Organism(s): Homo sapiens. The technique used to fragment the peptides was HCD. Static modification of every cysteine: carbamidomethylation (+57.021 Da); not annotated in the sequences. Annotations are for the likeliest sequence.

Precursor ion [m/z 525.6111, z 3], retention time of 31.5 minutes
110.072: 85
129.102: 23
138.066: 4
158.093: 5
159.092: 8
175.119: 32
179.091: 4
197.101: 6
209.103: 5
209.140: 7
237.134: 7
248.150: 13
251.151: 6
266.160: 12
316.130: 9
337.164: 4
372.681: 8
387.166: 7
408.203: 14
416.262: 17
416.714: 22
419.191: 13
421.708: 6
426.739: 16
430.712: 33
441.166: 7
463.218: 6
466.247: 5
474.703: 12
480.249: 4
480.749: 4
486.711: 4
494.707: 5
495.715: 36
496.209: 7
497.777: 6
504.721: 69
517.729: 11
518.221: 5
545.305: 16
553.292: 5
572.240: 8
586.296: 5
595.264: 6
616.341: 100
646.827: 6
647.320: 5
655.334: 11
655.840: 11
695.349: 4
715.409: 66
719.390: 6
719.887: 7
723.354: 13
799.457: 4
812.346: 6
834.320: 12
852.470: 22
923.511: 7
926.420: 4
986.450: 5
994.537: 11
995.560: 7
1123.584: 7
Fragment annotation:
imm(H): 110.072
y_1-NH3: 158.093
imm(W): 159.092
y_1: 175.119
internal AH: 209.103
internal HV-CO: 209.140
internal HV: 237.134
b_2-H2O: 248.150
b_2: 266.160
internal WE: 316.130
internal WEA: 387.166
y_3: 416.262
b_7-H2O++: 421.708
y_7++: 426.739
b_7++: 430.712
b_8++: 480.249
b_8++ 13C: 480.749
y_9++: 497.777
y_4: 545.305
y_10-H2O++: 553.292
y_5: 616.341
y_11-NH3++: 646.827
y_11++: 655.334
y_11++ 13C: 655.840
y_6: 715.409
y_12++: 719.390
y_12++ 13C: 719.887
b_6: 723.354
y_7: 852.470
y_8: 923.511
y_9: 994.537
y_10: 1123.584
Rank 1: HKWEAAHVAEQLR (confident)
Mods: none
Chemical formula: C70H107N23O19
Monoisotopic mass: 1573.8114 Da
Mass error: +0.1 ppm
Measured neutral mass: 1573.811 Da
Residues the ladder does not order: Q11-L12